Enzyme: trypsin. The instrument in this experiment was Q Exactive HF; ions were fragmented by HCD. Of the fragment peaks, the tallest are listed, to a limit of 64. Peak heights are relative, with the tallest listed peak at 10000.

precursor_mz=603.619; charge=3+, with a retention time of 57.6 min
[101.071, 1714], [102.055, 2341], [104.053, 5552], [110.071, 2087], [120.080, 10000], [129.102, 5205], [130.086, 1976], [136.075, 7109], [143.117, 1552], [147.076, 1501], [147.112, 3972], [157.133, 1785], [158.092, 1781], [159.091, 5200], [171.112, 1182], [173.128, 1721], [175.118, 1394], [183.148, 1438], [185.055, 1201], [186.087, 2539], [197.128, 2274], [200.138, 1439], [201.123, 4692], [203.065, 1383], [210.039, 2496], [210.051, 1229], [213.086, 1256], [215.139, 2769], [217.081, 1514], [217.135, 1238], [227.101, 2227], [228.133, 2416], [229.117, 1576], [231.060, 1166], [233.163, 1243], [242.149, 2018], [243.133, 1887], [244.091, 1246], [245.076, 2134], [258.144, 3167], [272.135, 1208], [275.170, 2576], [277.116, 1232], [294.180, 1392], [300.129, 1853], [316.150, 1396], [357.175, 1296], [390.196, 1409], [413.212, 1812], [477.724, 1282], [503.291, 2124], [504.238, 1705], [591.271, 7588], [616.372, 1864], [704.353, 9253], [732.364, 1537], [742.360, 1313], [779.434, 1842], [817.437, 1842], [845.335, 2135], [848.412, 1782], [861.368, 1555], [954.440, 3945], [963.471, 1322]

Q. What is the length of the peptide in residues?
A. Length: 16 residues.

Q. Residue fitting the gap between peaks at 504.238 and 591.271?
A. A residue mass of 87.032, that of serine (S), matches the observed gap of 87.033.

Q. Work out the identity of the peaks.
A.
147.112 y1
275.170 y2
390.196 y3
504.238 y4
591.271 y5
704.353 y6
817.437 y7
186.087 b2
300.129 b3
413.212 b4
861.368 b8
129.102 y1-H2O
130.086 y1-NH3
258.144 y2-NH3
158.092 a2
272.135 a3
101.071 Q immonium
102.055 E immonium
104.053 M immonium
120.080 F immonium

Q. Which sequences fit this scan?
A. NANLFEGDMILSNDQK, 99%

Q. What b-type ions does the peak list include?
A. b2, b3, b4 and b8.